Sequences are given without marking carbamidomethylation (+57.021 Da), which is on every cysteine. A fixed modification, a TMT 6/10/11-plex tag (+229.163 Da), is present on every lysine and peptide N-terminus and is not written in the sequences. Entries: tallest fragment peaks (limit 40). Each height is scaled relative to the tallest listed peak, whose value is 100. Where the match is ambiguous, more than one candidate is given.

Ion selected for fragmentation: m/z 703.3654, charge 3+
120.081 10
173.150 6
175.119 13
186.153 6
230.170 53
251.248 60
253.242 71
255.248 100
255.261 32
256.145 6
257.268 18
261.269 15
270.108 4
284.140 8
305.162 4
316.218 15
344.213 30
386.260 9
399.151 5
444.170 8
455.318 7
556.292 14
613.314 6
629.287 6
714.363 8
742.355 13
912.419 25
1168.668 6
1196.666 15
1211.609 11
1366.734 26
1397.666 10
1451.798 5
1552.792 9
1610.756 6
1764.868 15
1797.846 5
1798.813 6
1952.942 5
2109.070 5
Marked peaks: y(1) +R = 175.119; y(4) +CFF = 629.287; y(6) +PW = 912.419; y(8) +PK = 1366.734; y(10) +GE = 1552.792; y(12) +PD = 1764.868; b(1) +N = 344.213; b(3) +PD = 556.292; b(4) +G = 613.314; b(5) +E = 742.355; b(7) +PK = 1196.666; y(2)-NH3 = 305.162; a(1) = 316.218; a(5) = 714.363; a(7) = 1168.668; int. PDG = 270.108; int. PDGE = 399.151; int. PWC = 444.170; imm F = 120.081; cleaved tag = 230.170
Matches:
* NPDGEPKPWCFFR: near certain, 99%
Modifications: only the fixed ones | Precursor error: +1.4 ppm | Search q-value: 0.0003 | Source protein: trypsin (A0A3Q2EB49) | Location: 303-315 | Organism: Cyprinodon variegatus | Neutral mass: 2107.074 Da

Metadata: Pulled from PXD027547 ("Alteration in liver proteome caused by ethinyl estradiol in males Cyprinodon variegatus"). Origin (species): Cyprinodon variegatus. Conditions of this sample: run type: fraction series; material: liver; sex: male; TMT mix: 5 ethinyl estradiol 100 ng/L pools and 5 solvent control (DMSO) pools; time: 7 days exposure. Proteolytic enzyme: trypsin. Instrument = LTQ Orbitrap Elite.